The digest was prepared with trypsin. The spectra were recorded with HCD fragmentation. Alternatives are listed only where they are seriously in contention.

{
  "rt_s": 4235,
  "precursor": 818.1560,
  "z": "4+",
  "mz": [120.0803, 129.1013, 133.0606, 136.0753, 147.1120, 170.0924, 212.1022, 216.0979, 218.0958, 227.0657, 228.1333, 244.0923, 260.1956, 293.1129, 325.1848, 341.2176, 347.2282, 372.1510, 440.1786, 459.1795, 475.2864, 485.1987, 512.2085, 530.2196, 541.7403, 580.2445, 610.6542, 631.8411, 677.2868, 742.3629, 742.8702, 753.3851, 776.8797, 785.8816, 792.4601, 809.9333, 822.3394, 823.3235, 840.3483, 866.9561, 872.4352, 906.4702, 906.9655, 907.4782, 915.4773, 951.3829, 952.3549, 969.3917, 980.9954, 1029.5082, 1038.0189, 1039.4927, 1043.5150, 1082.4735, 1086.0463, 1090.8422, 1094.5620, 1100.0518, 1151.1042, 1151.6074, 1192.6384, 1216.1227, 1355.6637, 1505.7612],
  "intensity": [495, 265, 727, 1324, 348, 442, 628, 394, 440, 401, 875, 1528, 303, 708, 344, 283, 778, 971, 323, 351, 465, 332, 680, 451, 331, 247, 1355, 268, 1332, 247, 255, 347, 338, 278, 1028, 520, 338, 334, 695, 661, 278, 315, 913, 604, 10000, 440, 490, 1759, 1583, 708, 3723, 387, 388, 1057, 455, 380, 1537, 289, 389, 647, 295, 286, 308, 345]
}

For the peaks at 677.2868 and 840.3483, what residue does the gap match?
Difference 163.0615, in line with tyrosine (Y) (residue mass 163.0633).

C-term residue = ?
K = lysine.

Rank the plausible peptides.
* DQQSAFYEILNMPNLNEAQRN[Deamidated]GFIQSLK, strong, 95%

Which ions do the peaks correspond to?
147.11 [y_1 +K], 260.20 [y_2 +L], 347.23 [y_3 +S], 475.29 [y_4 +Q], 792.46 [y_7 +GFI], 907.48 [y_8 +N[Deamidated]], 631.84 [y_11++ +AQR], 1505.76 [y_13 +NE], 753.39 [y_13++], 809.93 [y_14++ +L], 866.96 [y_15++ +N], 915.48 [y_16++ +P], 610.65 [y_16+++], 981.00 [y_17++ +M], 1038.02 [y_18++ +N], 1094.56 [y_19++ +L], 1151.10 [y_20++ +I], 244.09 [b_2 +DQ], 372.15 [b_3 +Q], 459.18 [b_4 +S], 530.22 [b_5 +A], 677.29 [b_6 +F], 840.35 [b_7 +Y], 969.39 [b_8 +E], 1082.47 [b_9 +I], 129.10 [y_1-H2O], 906.47 [y_16-H2O++], 906.97 [y_16-NH3++], 1029.51 [y_18-NH3++], 1086.05 [y_19-NH3++], 227.07 [b_2-NH3], 512.21 [b_5-H2O], 822.34 [b_7-H2O], 823.32 [b_7-NH3], 951.38 [b_8-H2O], 952.35 [b_8-NH3], 216.10 [a_2], 212.10 [internal PN], 228.13 [internal LN], 293.11 [internal YE], 325.18 [internal PNL], 341.22 [internal ILN], 440.18 [internal FYE], 120.08 [Imm-F], 136.08 [Imm-Y], 1151.61 [y_20++ isotope]

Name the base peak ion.
The ion at m/z 915.4773 is y_16++, corresponding to the last 16 residues (PNLNEAQRNGFIQSLK), charge 2+.

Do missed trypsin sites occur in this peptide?
Uncut after R20; total 1.

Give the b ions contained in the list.
b2, b3, b4, b5, b6, b7, b8 and b9.

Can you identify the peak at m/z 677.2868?
m/z 677.2868 is assigned as b_6, that is, the first 6 residues (DQQSAF), charge 1+.